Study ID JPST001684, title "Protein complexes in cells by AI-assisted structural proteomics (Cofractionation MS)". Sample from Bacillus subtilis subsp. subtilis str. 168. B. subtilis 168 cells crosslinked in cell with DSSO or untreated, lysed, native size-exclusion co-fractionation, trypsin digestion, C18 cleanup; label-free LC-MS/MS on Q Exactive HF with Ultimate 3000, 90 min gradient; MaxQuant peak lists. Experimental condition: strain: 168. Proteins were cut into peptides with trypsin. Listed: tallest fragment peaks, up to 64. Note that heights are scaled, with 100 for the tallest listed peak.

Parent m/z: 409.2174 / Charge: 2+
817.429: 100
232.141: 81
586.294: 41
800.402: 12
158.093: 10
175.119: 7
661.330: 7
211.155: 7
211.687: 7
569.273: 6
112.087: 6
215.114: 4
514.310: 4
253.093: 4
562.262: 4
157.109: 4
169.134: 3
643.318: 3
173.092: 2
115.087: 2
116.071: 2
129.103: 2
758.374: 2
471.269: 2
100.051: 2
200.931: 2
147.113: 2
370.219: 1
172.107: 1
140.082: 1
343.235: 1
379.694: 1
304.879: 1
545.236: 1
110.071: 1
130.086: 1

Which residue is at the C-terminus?
Arginine, R.

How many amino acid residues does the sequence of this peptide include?
Residues: 7.

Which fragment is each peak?
y1 175.119; y2 232.141; y5 562.262; y6 661.330; b3 370.219; b4 471.269; b5 586.294; b6 643.318; y1-H2O 157.109; y1-NH3 158.093; y2-NH3 215.114; y5-NH3 545.236; b5-NH3 569.273; prec 817.429; imm(R-NH3) 112.087

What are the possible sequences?
RVNTDGR
Conf.: high
Close rivals: nothing close

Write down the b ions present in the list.
b3, b4, b5 and b6.

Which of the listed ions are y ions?
y1, y2, y5 and y6.